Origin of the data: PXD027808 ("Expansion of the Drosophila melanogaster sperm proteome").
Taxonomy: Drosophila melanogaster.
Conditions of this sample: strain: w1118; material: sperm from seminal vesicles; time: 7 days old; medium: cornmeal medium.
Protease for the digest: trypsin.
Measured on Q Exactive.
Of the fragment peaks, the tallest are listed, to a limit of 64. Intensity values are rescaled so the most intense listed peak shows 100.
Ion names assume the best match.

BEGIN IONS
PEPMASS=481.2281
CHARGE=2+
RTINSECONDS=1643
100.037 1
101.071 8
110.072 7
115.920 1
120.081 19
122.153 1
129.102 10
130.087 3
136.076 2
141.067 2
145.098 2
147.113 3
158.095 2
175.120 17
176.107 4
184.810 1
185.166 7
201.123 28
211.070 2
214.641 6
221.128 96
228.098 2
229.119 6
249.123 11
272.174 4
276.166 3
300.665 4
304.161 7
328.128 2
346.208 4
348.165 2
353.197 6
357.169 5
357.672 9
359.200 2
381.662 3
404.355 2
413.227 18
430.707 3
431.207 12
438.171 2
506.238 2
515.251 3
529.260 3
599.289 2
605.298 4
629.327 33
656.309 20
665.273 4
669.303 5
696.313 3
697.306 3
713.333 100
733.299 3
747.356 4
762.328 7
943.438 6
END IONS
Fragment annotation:
* 175.120 = y1
* 276.166 = y2
* 413.227 = y3
* 599.289 = y5
* 656.309 = y6
* 713.333 = y7
* 357.169 = y7++
* 430.707 = y8++
* 249.123 = b2
* 158.095 = y1-NH3
* 696.313 = y7-NH3
* 348.165 = y7-H2O++
* 221.128 = a2
* 110.072 = immonium H
* 120.081 = immonium F
Proposed peptide: TFGGADHTR, firm
Modifications: none
Chemical formula: C40H60N14O14
Calculated mass: 960.4413 Da
Precursor error: +0.3 ppm
Share of listed intensity explained: 58%
Cleavages seen: 7 of 8
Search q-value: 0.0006